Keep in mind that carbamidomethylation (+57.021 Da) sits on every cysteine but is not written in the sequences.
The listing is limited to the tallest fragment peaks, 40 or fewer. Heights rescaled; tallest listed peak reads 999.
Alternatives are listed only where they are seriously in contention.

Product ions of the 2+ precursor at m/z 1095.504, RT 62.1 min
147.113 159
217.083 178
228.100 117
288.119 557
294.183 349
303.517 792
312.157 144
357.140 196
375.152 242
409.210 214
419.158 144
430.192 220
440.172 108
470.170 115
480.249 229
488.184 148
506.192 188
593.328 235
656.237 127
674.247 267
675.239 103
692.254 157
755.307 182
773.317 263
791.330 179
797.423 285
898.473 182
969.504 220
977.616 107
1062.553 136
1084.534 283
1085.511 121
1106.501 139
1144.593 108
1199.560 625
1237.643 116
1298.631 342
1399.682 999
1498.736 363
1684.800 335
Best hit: GTSEMGEVTVDDATGFLADFK, 99%
Modifications: none; Elemental formula: C94H144N22O36S; Protein match: Gfo/Idh/MocA family oxidoreductase (KB449_19400, A0ABT6TK90); Residues whose order the peaks leave open: G1-E4, G6-E7, G15-F16
Labelled peaks:
147.113  y1
294.183  y2
409.210  y3
480.249  y4
593.328  y5
797.423  y7
898.473  y8
969.504  y9
1084.534  y10
1199.560  y11
1298.631  y12
1399.682  y13
1498.736  y14
1684.800  y16
375.152  b4
506.192  b5
692.254  b7
791.330  b8
228.100  b3-H2O
357.140  b4-H2O
488.184  b5-H2O
674.247  b7-H2O
773.317  b8-H2O
217.083  int. SE
288.119  int. DAT

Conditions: The sample comes from Cohnella sp. Recorded for this sample: strain: 56 VKM B-36720; genome: JAZDQE000000000; material: culture supernatant (secretome); extract: in-gel tryptic digest. Digested with trypsin. Mass spectrometer: Q Exactive HF. Fragmentation method: HCD.